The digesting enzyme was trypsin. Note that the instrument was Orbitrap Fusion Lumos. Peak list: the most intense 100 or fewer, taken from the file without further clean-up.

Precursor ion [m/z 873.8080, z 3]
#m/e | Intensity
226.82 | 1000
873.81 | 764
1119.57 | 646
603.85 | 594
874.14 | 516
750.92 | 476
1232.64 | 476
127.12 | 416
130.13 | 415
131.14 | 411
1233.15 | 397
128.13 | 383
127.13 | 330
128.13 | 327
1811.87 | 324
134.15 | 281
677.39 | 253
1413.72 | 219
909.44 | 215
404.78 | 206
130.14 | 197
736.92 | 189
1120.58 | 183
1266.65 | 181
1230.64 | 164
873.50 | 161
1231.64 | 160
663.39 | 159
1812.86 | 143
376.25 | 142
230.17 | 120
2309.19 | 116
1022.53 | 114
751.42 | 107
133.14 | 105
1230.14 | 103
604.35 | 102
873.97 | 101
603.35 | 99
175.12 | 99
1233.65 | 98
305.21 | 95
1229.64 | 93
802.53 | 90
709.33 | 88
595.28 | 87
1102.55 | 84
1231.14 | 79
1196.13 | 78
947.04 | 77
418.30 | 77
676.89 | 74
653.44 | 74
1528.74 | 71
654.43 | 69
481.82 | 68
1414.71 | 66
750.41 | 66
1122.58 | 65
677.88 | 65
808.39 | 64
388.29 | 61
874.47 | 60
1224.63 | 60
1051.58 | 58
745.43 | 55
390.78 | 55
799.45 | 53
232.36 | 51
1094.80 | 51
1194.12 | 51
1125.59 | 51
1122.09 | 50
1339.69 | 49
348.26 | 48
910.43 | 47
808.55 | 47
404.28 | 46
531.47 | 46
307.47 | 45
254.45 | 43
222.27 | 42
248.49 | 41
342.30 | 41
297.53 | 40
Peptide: [+304.2071]-AK[+304.2071]PGQ[+0.9840]DFFPLTVNYQER (98%)
PTMs: a TMTpro tag on the N-terminus, a TMTpro tag on K2 and deamidation on Q5
Molecular formula: C108[13C]14H185N25[15N]4O34
Theoretical neutral mass: 2618.3990 Da
Precursor mass error: +1.2 ppm
Matched intensity: 64%
Measured neutral mass: 2618.402 Da
Ion assignments: 175.12 = y1, 595.28 = y4, 709.33 = y5, 808.39 = y6, 909.44 = y7, 1022.53 = y8, 1119.57 = y9, 1266.65 = y10, 1413.72 = y11, 1528.74 = y12, 1811.87 = y15, 376.25 = b1, 808.55 = b2, 404.78 = b2 2+, 481.82 = b4 2+, 603.85 = b6 2+, 677.39 = b7 2+, 750.92 = b8 2+, 799.45 = b9 2+, 1102.55 = y9-NH3, 947.04 = b12-H2O 2+, 348.26 = a1, 873.81 = prec 3+, 305.21 = intact tag, 127.12 = reporter, 127.13 = reporter, 128.13 = reporter, 128.13 = reporter, 130.13 = reporter, 130.14 = reporter, 131.14 = reporter, 133.14 = reporter, 134.15 = reporter, 604.35 = b6 2+ 13C, 751.42 = b8 2+ 13C, 874.14 = prec 3+ 13C, 874.47 = prec 3+ 13C2, 910.43 = y7 13C, 1120.58 = y9 13C, 1414.71 = y11 13C, 1812.86 = y15 13C